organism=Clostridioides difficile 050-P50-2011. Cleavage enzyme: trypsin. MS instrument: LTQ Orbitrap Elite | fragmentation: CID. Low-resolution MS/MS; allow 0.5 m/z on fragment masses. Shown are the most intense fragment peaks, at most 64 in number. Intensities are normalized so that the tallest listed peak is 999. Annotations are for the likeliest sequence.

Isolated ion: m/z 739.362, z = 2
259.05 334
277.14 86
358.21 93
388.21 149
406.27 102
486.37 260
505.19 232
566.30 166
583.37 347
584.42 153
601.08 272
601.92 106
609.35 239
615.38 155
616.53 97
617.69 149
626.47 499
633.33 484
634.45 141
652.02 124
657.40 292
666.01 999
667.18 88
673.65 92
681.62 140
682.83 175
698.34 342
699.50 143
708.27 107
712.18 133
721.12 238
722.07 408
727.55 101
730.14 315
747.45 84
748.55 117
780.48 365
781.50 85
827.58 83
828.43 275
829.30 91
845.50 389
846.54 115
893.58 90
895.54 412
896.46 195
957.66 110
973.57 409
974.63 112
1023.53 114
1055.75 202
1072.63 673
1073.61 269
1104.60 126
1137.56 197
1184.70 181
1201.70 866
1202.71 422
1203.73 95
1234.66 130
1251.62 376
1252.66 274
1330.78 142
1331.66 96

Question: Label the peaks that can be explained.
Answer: 277.14 is y2; 388.21 is y3-H2O; 406.27 is y3; 505.19 is y4; 566.30 is b5-NH3; 583.37 is b5; 584.42 is b5 13C; 615.38 is y5-H2O; 626.47 is y10^2; 633.33 is y5; 634.45 is y5 13C; 666.01 is b11^2; 682.83 is y11^2; 698.34 is b6; 699.50 is b6 13C; 730.14 is parent-H2O^2; 780.48 is y6; 781.50 is y6 13C; 828.43 is b7-NH3; 829.30 is b7-NH3 13C; 845.50 is b7; 846.54 is b7 13C; 895.54 is y7; 896.46 is y7 13C; 973.57 is b8; 974.63 is b8 13C; 1023.53 is y8; 1072.63 is b9; 1073.61 is b9 13C; 1137.56 is y9; 1184.70 is b10-NH3; 1201.70 is b10; 1202.71 is b10 13C; 1251.62 is y10; 1252.66 is y10 13C; 1330.78 is b11; 1331.66 is b11 13C

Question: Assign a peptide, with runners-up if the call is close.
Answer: ILNNQDFKVEEE 99%

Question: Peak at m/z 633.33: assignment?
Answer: m/z 633.33 is labelled y5, which refers to the last 5 residues (KVEEE), charge 1+.